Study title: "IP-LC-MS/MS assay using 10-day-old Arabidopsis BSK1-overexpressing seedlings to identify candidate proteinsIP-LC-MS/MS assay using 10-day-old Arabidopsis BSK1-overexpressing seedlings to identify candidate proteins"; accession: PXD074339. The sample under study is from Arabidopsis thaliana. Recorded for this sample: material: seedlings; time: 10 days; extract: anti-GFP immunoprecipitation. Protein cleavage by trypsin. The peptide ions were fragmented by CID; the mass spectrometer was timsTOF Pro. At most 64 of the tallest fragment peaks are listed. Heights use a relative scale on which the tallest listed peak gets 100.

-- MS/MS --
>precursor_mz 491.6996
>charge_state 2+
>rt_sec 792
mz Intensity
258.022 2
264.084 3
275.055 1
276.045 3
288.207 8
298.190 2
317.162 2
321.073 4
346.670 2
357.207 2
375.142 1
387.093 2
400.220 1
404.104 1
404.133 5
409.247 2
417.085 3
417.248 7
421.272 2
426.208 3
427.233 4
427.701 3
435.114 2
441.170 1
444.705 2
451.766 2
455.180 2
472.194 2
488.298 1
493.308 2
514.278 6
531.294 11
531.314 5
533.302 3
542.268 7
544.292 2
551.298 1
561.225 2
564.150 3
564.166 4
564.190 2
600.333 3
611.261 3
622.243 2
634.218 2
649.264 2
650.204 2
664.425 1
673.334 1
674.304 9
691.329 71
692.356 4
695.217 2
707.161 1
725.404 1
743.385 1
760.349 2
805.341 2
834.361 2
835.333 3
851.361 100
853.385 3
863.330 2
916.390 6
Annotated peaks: a2 = 264.084, y2 = 288.207, internal C[Carbamidomethyl]C[Carbamidomethyl] = 321.073, y3-NH3 = 400.220, y3 = 417.248, y4 = 531.294, y5-NH3 = 674.304, y5 = 691.329, y6 = 851.361
Candidate sequences:
#1 MC[Carbamidomethyl]C[Carbamidomethyl]NELR [99%]
Modifications: carbamidomethylation on C2 and carbamidomethylation on C3 | Molecular formula: C36H63N13O13S3 | Matched intensity: 61% | Backbone bonds with an ion: 5 of 6 | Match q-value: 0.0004 | Source protein: 2S seed storage protein 5 (SESA5, Q9FH31) | Species: Arabidopsis thaliana | Residues the ladder does not order: L6-R7